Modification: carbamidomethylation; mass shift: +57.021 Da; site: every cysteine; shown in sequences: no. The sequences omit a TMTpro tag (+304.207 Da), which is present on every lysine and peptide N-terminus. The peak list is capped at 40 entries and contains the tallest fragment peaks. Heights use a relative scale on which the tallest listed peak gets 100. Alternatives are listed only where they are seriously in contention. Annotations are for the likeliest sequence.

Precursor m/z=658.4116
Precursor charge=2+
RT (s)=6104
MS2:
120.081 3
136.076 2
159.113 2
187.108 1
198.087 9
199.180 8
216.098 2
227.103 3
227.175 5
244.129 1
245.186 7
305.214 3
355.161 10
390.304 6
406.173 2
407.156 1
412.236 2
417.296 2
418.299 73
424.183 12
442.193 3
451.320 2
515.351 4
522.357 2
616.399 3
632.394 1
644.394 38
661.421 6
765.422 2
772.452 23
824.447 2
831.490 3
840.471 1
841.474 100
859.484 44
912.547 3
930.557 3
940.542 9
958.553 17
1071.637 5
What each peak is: 245.186 -> y2 +LL, 418.299 -> b1 +I, 515.351 -> b2 +P, 644.394 -> b3 +E, 772.452 -> b4 +Q, 859.484 -> b5 +S, 958.553 -> b6 +V, 1071.637 -> b7 +L, 227.175 -> y2-H2O, 841.474 -> b5-H2O, 940.542 -> b6-H2O, 390.304 -> a1, 616.399 -> a3, 831.490 -> a5, 930.557 -> a6, 159.113 -> int(SV-CO), 187.108 -> int(SV), 198.087 -> int(QS-H2O), 216.098 -> int(QS), 227.103 -> int(PE), 355.161 -> int(PEQ), 442.193 -> int(PEQS), 305.214 -> whole tag
Likeliest peptide: IPEQSVLLL
P(correct): 99%
Close rivals: none in contention
Monoisotopic mass: 1314.8083 Da | Intensity explained: 88% | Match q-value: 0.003 | Neutral mass: 1314.809 Da | Peptide ends: one end was not made by the enzyme | Stretches of unproven order: none

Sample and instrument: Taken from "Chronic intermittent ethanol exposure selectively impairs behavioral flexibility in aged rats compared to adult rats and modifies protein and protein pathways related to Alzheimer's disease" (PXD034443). Organism: Rattus norvegicus. Conditions of this sample: material: hippocampus; time: aged (70 weeks old at start); tmt mix: ethanol gavage and water gavage rats; fraction: 4. Digest: trypsin. Analysis was carried out on Q Exactive HF.